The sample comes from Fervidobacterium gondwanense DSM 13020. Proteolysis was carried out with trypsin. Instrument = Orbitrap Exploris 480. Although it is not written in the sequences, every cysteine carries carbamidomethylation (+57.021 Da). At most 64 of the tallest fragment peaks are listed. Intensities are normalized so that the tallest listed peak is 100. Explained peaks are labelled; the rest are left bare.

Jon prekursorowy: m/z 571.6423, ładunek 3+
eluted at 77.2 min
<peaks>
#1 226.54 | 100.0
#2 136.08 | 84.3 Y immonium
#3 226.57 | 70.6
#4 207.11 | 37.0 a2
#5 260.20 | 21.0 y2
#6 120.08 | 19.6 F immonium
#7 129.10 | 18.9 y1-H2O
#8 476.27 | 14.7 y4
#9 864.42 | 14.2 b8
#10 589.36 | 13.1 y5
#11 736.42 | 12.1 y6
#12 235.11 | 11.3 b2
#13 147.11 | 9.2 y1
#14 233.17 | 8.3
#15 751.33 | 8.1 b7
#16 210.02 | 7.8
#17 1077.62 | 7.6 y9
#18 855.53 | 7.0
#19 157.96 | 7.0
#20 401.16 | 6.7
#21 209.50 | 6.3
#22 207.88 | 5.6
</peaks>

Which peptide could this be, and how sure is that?
YAGTDKDILFLTDLK (high, 99%)

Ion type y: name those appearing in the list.
y1, y2, y4, y5, y6 and y9.

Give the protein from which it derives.
Trehalose synthase (ADP-glucose) (SAMN02745226_00050, A0A1M7RRU2), residues 278 to 292.

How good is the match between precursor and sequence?
The mass error is +1.1 ppm, as the calculated m/z is 571.6417.